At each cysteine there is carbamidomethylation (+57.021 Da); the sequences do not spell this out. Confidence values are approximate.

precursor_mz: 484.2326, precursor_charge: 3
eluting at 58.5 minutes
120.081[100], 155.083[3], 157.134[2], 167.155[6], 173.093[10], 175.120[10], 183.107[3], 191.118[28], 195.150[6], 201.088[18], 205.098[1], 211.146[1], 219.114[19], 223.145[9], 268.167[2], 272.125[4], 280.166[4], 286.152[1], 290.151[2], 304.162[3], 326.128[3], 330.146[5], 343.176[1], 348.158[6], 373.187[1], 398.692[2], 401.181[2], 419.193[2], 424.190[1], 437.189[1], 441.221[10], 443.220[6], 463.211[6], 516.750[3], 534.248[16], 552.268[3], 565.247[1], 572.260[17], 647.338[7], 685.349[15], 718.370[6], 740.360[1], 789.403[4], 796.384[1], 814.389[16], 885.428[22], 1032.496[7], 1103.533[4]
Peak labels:
- y1, 175.120
- y2, 304.162
- y3, 441.221
- y4, 572.260
- y5, 685.349
- y5 2+, 343.176
- y6, 814.389
- y7, 885.428
- y7 2+, 443.220
- y8, 1032.496
- y8 2+, 516.750
- y9, 1103.533
- y9 2+, 552.268
- b2, 219.114
- b3, 348.158
- b4, 419.193
- y2-H2O, 286.152
- y3-NH3, 424.190
- y6-H2O, 796.384
- y6-H2O 2+, 398.692
- b3-H2O, 330.146
- b4-H2O, 401.181
- a2, 191.118
- int(AE-CO), 173.093
- int(AE), 201.088
- int(AEA), 272.125
- int(AFA), 290.151
- Imm-F, 120.081
Putative peptide: FAEAFAELMHER
Estimated probability: 99%
Modified residues: none
Molecular formula: C65H95N17O19S
Calculated mass: 1449.6711 Da
Precursor error: +3.4 ppm
Backbone bonds with an ion: 10 of 11
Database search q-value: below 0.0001
Taxon: Brucella abortus
Precursor neutral mass: 1449.676 Da
Probably co-isolated: FTMGGAVAALACQR, charge 3, m/z 484.91; its peaks: b4 437.189, y3 463.211, y4 534.248, b6 565.247, y6 718.370, y7 789.403

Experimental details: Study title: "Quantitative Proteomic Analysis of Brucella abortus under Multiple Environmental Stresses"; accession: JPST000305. Material from Brucella abortus was analysed. Sample details: strain: 104-M; material: cells. Digestion was done with trypsin. The mass spectrometer was Q Exactive.